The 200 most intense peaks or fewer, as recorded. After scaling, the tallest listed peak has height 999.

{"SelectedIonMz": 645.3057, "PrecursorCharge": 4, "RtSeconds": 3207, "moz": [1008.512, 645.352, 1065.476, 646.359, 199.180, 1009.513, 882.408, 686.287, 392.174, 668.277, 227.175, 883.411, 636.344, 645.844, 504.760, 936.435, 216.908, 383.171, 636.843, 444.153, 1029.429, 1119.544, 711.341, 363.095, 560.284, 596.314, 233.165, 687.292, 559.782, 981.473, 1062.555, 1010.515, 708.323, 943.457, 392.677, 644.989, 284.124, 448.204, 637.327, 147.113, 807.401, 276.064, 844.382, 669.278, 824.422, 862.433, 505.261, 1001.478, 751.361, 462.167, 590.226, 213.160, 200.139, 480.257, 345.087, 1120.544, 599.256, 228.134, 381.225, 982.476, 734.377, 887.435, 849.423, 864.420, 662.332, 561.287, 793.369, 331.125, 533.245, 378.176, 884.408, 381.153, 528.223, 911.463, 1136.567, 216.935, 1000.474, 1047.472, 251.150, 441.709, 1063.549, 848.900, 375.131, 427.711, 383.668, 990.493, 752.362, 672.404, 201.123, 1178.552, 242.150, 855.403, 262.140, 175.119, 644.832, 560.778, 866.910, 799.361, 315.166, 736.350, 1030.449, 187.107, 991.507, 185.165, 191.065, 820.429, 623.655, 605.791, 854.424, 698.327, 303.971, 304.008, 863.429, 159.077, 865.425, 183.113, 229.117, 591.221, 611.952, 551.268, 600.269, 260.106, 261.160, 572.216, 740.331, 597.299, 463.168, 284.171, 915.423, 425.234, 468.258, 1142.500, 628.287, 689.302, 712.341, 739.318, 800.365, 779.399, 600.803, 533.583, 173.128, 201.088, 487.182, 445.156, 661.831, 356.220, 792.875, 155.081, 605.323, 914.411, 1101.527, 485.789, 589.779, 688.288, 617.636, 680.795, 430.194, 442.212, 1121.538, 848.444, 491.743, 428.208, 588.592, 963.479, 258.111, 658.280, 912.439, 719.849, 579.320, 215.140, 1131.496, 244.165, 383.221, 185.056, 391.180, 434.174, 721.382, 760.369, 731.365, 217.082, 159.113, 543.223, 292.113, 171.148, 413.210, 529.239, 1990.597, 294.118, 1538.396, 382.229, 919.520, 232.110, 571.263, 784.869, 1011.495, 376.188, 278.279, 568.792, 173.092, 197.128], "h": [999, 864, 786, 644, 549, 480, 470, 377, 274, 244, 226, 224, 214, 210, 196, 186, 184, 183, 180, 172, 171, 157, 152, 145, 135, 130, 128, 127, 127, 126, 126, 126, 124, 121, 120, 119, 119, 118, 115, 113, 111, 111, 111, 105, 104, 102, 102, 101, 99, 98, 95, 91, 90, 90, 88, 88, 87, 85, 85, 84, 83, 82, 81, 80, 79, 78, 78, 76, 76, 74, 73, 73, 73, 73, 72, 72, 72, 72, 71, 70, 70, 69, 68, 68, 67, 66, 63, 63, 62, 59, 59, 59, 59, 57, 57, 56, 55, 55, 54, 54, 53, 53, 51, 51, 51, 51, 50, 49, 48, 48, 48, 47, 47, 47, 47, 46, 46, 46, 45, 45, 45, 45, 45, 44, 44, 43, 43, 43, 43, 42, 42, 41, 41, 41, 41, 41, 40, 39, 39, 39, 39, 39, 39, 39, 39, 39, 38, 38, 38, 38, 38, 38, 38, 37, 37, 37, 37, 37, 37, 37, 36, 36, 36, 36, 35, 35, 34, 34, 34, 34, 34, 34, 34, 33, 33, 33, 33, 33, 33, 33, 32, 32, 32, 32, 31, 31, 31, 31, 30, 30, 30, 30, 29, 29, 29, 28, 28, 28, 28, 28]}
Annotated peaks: 147.113: y1 +K, 284.171: y2 +H, 381.225: y3 +P, 468.258: y4 +S, 596.314: y5 +Q, 711.341: y6 +D, 824.422: y7 +L, 911.463: y8 +S, 1008.512: y9 +P, 504.760: y9++, 1136.567: y10 +Q, 568.792: y10++, 661.831: y12++ +SV, 799.361: y14++ +C(cam)D, 533.245: y14+++, 848.900: y15++ +V, 990.493: y18++ +SPV, 381.153: b3 +NEH, 528.223: b4 +F, 599.256: b5 +A, 686.287: b6 +S, 392.174: b7++ +P, 882.408: b8 +V, 441.709: b8++, 981.473: b9 +V, 571.263: b10++ +C(cam), 807.401: y7-NH3, 1119.544: y10-NH3, 559.782: y10-H2O++, 560.284: y10-NH3++, 668.277: b6-H2O, 383.171: b7-H2O++, 383.668: b7-NH3++, 963.479: b9-H2O, 1047.472: b19-NH3++, 159.077: internal AS, 159.113: internal SV-CO, 173.128: internal SL-CO, 183.113: internal SL-H2O, 187.107: internal SV, 197.128: internal PV, 200.139: internal VQ-CO, 201.123: internal SL, 228.134: internal VQ, 229.117: internal LD, 232.110: internal VC(cam)-CO, 260.106: internal VC(cam), 276.064: internal C(cam)D, 315.166: internal SVQ, 331.125: internal DQS, 345.087: internal C(cam)DS-H2O, 363.095: internal C(cam)DS, 375.131: internal VC(cam)D, 430.194: internal DSVQ, 462.167: internal VC(cam)DS, 382.229: y3 iso1, 392.677: b7++ iso1, 442.212: b8++ iso1, 463.168: internal VC(cam)DS iso1, 505.261: y9++ iso1, 533.583: y14+++ iso1, 669.278: b6-H2O iso1, 687.292: b6 iso1, 712.341: y6 iso1, 883.411: b8 iso1, 884.408: b8 iso2, 982.476: b9 iso1, 1009.513: y9 iso1, 1010.515: y9 iso2, 1120.544: y10-NH3 iso1
Best match: NEHFASPVVC(cam)DSVQPSLDQSPHK
Probability correct: 99%
Monoisotopic mass: 2577.1918 Da
Error: +0.7 ppm
Bond coverage: 19 of 22
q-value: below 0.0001
Protein match: RAB11-binding protein RELCH (RELCH, A0A3Q1M6S1)
Protein's organism: Bos taurus
Measured neutral mass: 2577.194 Da
Stretches of unproven order: N1-H3, S12-V13
Probable co-eluting peptide: HIYSLDDVGTGD [z=2] - 191.065: y2, 251.150: b2, 292.113: y3, 448.204: y5, 844.382: b7, 943.457: b8, 1000.474: b9, 1101.527: b10

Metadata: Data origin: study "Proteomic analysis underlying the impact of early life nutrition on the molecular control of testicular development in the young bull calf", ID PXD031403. organism=Bos taurus. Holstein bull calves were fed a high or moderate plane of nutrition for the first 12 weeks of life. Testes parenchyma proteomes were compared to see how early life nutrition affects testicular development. Sample details: material: testes parenchyma. Enzymatic digestion was performed using trypsin. Precursors were fragmented using HCD; instrument: Q Exactive.